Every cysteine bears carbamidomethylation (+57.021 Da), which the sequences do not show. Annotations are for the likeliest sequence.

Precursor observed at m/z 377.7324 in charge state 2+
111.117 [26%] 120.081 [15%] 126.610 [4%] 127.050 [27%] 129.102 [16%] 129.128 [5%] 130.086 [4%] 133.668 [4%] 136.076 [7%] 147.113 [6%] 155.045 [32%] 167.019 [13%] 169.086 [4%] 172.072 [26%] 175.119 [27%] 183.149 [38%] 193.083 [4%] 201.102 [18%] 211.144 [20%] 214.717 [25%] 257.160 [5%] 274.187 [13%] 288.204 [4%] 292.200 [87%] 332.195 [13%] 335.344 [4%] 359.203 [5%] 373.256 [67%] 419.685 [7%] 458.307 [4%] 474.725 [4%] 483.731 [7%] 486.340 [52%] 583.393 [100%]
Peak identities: 175.119 is y1 +R, 274.187 is y2 +V, 373.256 is y3 +V, 486.340 is y4 +L, 583.393 is y5 +P, 292.200 is y5^2, 172.072 is b2 +GN, 257.160 is y2-17, 155.045 is b2-17, 183.149 is internal PL-28, 211.144 is internal PL
Peptide: GNPLVVR
Certainty: 0.99
Mass error: +0.7 ppm | Bonds covered: 5 of 6 | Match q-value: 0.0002 | Observed mass: 753.450 Da

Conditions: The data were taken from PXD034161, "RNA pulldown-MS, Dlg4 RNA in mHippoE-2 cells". Origin (species): Mus musculus. Conditions of this sample: strain: mHippoE-2; material: hippocampal cell line lysate; extract: RNA pulldown, streptavidin-agarose, biotin elution. The enzyme used for digestion was trypsin. The spectra were recorded on Q Exactive HF.